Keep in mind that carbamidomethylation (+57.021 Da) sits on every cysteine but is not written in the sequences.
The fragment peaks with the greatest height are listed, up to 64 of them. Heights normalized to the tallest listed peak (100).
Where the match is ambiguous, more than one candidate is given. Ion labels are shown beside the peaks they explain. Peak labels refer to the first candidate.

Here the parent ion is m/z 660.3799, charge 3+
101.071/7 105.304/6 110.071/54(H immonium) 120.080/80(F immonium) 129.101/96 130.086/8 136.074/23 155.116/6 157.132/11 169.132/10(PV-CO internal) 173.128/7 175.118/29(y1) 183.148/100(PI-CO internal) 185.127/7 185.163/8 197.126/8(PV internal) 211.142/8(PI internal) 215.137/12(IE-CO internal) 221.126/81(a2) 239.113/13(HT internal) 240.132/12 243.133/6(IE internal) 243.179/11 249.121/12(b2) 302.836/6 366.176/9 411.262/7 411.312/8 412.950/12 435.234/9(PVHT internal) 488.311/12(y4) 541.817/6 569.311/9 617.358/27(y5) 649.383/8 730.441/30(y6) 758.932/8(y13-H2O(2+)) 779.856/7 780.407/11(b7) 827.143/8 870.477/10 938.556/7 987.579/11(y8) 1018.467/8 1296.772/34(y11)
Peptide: TFPVHTPIVEKIELVTR
Reliability: firm, 99%
Modified residues: none; Molecular formula: C92H151N23O25; Monoisotopic mass: 1978.1251 Da; Share of listed intensity explained: 65%; Bond coverage: 8 of 16; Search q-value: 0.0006

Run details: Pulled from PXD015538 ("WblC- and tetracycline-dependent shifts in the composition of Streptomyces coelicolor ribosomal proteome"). Sample: Streptomyces coelicolor A3(2). The sample: strain: A3(2); material: 70S ribosome fraction; genotype: wblC deletion mutant; treatment: tetracycline; dose: 0.25 µg/ml; time: 2 h. Cleaved with trypsin. Spectra were acquired by HCD fragmentation; the instrument was Q Exactive.